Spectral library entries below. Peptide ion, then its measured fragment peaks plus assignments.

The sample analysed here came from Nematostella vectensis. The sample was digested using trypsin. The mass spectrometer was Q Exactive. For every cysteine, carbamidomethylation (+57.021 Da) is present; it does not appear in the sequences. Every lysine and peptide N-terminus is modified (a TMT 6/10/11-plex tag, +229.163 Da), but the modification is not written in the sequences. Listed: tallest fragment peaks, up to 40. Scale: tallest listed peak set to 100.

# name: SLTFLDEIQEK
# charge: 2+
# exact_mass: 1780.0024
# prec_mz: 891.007
M/Z|RelativeIntensity|ion
110.071|13.1|
120.081|8.2|imm(F)
136.075|7.4|
140.047|6.3|
158.134|6.2|
175.118|6.0|
176.159|21.1|
188.159|12.1|
230.169|100.0|whole tag
289.206|8.3|a1
317.201|39.9|b1
376.274|56.7|y1
402.290|13.0|a2
430.285|27.8|b2
487.307|8.3|y2-H2O
505.316|21.0|y2
531.332|30.6|b3
616.350|5.9|y3-NH3
633.374|27.9|y3
650.404|8.1|a4
660.390|6.7|b4-H2O
678.400|25.5|b4
746.458|15.4|y4
791.482|17.1|b5
868.991|6.7|
906.509|43.2|b6
990.526|23.7|y6
1035.552|32.2|b7
1103.612|17.0|y7
1148.637|17.0|b8
1250.679|15.0|y8
1276.693|10.9|b9
1351.728|17.5|y9
1405.734|10.4|b10
1464.809|7.3|y10
1551.841|10.3|
1605.859|7.8|
1622.878|25.6|
1749.992|31.6|
1762.989|20.7|
$$$$
How sure: 99%

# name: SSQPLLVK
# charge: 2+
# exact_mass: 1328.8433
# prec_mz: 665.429
M/Z|RelativeIntensity|ion
110.071|19.0|
136.075|5.1|
140.047|6.6|
158.135|6.1|
175.118|12.1|
176.159|16.8|
188.159|8.8|
211.143|4.9|int. PL
230.169|100.0|whole tag
248.180|14.7|
273.211|5.0|
289.206|8.5|a1
317.201|21.5|b1
324.228|7.6|int. PLL
376.240|5.2|a2
376.274|61.7|y1
404.233|22.5|b2
421.260|8.1|
475.342|30.7|y2
504.296|22.6|a3
514.280|8.5|b3-H2O
532.291|52.4|b3
535.307|8.4|
588.425|23.7|y3
641.434|5.2|
656.421|7.1|parent-H2O^2+
656.913|14.6|parent-NH3^2+
701.510|6.2|y4
714.433|8.1|a5
742.427|30.2|b5
798.561|66.4|y5
827.516|7.3|a6
855.511|30.1|b6
954.577|20.2|b7
1013.657|8.3|y7
1100.682|9.2|
1154.705|6.9|
1171.719|21.0|
1172.718|57.9|
1265.729|11.7|
$$$$
How sure: 99%